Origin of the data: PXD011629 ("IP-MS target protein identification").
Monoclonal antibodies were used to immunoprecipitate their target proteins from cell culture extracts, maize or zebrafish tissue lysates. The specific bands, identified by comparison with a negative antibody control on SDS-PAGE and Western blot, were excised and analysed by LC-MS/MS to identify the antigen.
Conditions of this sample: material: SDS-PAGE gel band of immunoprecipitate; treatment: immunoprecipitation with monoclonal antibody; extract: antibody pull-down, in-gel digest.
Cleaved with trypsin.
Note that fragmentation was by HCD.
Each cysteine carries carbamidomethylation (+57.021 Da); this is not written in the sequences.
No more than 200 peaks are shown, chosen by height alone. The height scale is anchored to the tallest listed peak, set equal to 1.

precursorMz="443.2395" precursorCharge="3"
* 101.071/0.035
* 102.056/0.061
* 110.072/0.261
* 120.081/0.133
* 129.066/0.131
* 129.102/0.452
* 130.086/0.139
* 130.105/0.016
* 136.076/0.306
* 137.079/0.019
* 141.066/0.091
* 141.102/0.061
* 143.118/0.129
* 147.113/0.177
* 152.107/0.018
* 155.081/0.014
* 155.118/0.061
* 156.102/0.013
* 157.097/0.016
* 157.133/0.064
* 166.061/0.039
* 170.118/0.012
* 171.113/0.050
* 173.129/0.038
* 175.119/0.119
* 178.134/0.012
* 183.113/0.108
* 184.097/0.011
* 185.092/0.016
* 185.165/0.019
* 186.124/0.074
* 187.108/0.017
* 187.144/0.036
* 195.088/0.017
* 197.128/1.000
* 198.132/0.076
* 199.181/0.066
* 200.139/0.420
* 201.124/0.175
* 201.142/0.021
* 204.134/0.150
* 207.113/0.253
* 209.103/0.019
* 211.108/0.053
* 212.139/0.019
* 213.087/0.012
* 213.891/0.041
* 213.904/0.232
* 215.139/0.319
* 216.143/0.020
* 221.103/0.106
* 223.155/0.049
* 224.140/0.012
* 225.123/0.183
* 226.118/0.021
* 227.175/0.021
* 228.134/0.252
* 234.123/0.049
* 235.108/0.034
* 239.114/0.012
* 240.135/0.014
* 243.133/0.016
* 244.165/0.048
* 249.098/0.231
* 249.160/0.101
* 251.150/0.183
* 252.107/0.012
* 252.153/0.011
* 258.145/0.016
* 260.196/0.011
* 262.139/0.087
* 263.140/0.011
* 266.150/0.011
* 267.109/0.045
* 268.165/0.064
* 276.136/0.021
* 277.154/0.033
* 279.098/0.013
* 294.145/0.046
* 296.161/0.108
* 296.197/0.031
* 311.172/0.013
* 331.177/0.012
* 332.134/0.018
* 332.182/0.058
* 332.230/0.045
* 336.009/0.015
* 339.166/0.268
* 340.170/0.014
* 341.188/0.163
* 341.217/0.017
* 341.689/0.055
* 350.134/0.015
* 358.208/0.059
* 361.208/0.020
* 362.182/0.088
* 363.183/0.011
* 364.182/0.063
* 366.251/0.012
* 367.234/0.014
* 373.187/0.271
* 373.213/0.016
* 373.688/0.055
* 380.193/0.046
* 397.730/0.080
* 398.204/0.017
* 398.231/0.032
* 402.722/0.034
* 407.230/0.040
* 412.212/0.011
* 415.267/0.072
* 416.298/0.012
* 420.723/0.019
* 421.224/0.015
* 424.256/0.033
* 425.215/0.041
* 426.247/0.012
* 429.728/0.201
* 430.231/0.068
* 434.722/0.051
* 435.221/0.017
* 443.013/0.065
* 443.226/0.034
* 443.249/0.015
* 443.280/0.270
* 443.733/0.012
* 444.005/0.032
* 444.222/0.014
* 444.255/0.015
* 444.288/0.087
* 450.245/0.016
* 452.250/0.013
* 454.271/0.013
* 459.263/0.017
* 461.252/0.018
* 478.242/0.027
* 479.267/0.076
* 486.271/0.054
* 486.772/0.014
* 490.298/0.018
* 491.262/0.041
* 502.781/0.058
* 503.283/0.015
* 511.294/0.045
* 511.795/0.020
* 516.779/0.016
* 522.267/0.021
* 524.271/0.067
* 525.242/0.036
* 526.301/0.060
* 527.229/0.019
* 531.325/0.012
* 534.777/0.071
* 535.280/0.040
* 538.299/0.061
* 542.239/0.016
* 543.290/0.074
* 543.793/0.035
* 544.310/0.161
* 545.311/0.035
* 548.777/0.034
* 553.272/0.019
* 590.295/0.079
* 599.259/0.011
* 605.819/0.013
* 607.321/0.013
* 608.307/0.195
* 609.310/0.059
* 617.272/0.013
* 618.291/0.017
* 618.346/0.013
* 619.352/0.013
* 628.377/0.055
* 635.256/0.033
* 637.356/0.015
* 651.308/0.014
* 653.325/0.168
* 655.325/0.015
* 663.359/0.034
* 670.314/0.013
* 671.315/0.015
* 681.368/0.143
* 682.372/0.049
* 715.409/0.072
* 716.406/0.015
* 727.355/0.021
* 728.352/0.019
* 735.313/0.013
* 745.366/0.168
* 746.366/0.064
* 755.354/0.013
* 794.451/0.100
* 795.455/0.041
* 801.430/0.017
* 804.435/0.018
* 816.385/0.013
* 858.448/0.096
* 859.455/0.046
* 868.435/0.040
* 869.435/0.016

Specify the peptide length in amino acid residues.
11 residues long.

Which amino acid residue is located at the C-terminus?
K = lysine.

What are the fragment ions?
y1 at 147.113 | y2 at 204.134 | y3 at 332.230 | y4 at 479.267 | y4^2+ at 240.135 | y5 at 608.307 | y6 at 745.366 | y6^2+ at 373.187 | y7 at 858.448 | y7^2+ at 429.728 | y8^2+ at 486.271 | y9^2+ at 543.290 | b2 at 243.133 | y1-H2O at 129.102 | y1-NH3 at 130.086 | y2-H2O at 186.124 | y2-NH3 at 187.108 | y4-CH4SO at 415.267 | y4-H2O at 461.252 | y5-CH4SO at 544.310 | y5-H2O at 590.295 | y6-CH4SO at 681.368 | y6-H2O at 727.355 | y6-CH4SO^2+ at 341.188 | y6-H2O^2+ at 364.182 | y7-CH4SO at 794.451 | y7-CH4SO^2+ at 397.730 | y7-H2O^2+ at 420.723 | y8-CH4SO^2+ at 454.271 | y9-CH4SO^2+ at 511.294 | y9-NH3^2+ at 534.777 | b2-H2O at 225.123 | b3-H2O at 339.166 | b4-H2O at 452.250 | a1 at 102.056 | a2 at 215.139 | int. LNI at 341.217 | int. LHE-H2O at 362.182 | int. LHE at 380.193 | int. LHEM[Oxidation] at 527.229 | int. HEM[Oxidation]K at 542.239 | imm. H at 110.072 | y1-H2O iso1 at 130.105 | a2 iso1 at 216.143 | b3-H2O iso1 at 340.170 | y6-CH4SO^2+ iso1 at 341.689 | int. LHE-H2O iso1 at 363.183 | y6^2+ iso1 at 373.688 | y7-CH4SO^2+ iso1 at 398.231 | y7-H2O^2+ iso1 at 421.224 | y7^2+ iso1 at 430.231 | y8^2+ iso1 at 486.772 | y9-CH4SO^2+ iso1 at 511.795 | y9-NH3^2+ iso1 at 535.280 | y9^2+ iso1 at 543.793 | y5-CH4SO iso1 at 545.311 | y5 iso1 at 609.310 | y6-CH4SO iso1 at 682.372 | y6-H2O iso1 at 728.352 | y6 iso1 at 746.366 | y7-CH4SO iso1 at 795.455 | y7 iso1 at 859.455

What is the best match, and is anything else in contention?
ELNILHEM[Oxidation]KGK - high

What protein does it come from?
Integrin alpha-4 (ITGA4, P13612, Homo sapiens), residues 290 to 300.

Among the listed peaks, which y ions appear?
y1, y2, y3, y4, y5, y6, y7, y8 and y9.

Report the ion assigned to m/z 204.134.
The peak at m/z 204.134 belongs to y2, i.e. the last 2 residues (GK), charge 1+.